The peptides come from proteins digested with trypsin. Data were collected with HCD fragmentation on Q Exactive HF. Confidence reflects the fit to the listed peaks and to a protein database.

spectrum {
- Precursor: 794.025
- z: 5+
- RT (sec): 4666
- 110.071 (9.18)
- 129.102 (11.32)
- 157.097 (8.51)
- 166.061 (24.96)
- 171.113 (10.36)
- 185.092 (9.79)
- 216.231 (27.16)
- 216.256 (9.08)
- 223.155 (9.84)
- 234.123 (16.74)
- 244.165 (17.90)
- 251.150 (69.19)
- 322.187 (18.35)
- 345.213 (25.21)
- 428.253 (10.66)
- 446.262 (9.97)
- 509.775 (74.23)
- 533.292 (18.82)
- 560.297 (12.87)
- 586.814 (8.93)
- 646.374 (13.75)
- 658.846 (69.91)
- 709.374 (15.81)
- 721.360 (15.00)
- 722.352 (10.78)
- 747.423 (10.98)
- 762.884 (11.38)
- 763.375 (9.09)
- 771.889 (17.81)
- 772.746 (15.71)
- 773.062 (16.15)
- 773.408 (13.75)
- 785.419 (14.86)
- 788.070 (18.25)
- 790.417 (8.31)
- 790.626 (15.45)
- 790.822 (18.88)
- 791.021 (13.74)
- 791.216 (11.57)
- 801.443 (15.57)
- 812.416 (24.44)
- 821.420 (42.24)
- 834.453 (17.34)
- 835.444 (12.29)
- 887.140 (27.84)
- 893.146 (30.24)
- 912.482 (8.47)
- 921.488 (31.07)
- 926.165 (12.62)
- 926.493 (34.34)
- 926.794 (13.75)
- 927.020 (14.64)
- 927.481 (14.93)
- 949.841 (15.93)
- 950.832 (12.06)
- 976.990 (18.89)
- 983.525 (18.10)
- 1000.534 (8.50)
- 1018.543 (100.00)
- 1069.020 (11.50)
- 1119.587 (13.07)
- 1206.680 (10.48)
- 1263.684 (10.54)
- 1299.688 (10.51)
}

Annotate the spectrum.
345.21,y3
446.26,y4
533.29,y5
646.37,y6
747.42,y7
834.45,y8
921.49,y9
1018.54,y10
509.78,y10++
1119.59,y11
560.30,y11++
251.15,b2
322.19,b3
722.35,b7
721.36,b13++
771.89,b14++
821.42,b15++
926.49,b17++
801.44,b22+++
893.15,b25+++
926.17,b26+++
949.84,b27+++
983.53,b28+++
129.10,y1-H2O
428.25,y4-H2O
1000.53,y10-H2O
586.81,y12-H2O++
762.88,b14-H2O++
763.38,b14-NH3++
812.42,b15-H2O++
223.16,a2
790.42,parent-H2O^5
790.63,parent-NH3^5
157.10,int. SP-CO
171.11,int. VA
185.09,int. SP
110.07,imm(H)
790.82,parent-NH3^5 13C
791.02,parent-NH3^5 13C2
791.22,parent-NH3^5 13C3

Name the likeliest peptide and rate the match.
IHAGDEVIQVNHQTVPLIPRSPTSSVATPSSTISTPTK 99%

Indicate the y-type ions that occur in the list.
y3, y4, y5, y6, y7, y8, y9, y10 and y11.

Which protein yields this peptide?
Isoform 2 of Connector enhancer of kinase suppressor of ras 2 (Cnksr2, Q80YA9-2), residues 256 to 293 (not unique: other genes encoding it, 1).